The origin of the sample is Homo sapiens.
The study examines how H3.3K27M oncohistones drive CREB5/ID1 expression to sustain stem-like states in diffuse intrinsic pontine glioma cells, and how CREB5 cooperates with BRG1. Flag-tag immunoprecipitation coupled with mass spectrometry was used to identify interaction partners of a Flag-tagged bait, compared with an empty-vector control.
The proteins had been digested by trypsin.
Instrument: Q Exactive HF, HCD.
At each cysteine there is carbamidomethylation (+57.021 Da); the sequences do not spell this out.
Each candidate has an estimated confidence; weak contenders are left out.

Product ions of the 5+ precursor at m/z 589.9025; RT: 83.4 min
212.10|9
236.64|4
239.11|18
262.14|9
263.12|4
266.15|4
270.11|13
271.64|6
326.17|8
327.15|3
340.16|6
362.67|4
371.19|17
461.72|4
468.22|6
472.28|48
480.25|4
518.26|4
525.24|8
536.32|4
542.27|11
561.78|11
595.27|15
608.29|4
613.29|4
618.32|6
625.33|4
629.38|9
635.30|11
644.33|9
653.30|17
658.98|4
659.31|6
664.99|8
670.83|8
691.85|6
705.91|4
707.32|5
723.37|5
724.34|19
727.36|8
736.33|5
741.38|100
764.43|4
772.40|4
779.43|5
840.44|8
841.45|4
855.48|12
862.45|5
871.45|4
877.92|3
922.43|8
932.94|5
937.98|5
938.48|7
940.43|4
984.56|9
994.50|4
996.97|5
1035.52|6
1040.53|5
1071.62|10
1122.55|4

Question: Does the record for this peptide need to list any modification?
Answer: Modifications to report: none.

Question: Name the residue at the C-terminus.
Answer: Lysine, symbol K.

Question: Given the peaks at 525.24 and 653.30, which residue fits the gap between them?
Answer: With a residue mass of 128.06, glutamine (Q) matches the gap of 128.06.

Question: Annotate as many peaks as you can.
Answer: y2 +DK 262.14, y4 +PL 472.28, y4²⁺ 236.64, y6 +GD 644.33, y7 +P 741.38, y7²⁺ 371.19, y8 +V 840.44, y16²⁺ 937.98, b2 +TH 239.11, b3 +T 340.16, b4 +Q 468.22, b5 +G 525.24, b5²⁺ 263.12, b6 +Q 653.30, b6²⁺ 327.15, b7 +A 724.34, b7²⁺ 362.67, b16²⁺ 932.94, b17²⁺ +Q 996.97, b17³⁺ 664.99, y7-H2O 723.37, y11-H2O²⁺ 625.33, b7-NH3 707.32, b9-H2O 940.43, internal PGD 270.11, internal DPL 326.17, internal PGDPL 480.25, internal PGDPLD 595.27, y16²⁺ 13C 938.48

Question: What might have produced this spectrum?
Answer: THTQGQAFSLSVFHHWQIVPGDPLDK
Probability: 0.99
Runners-up: none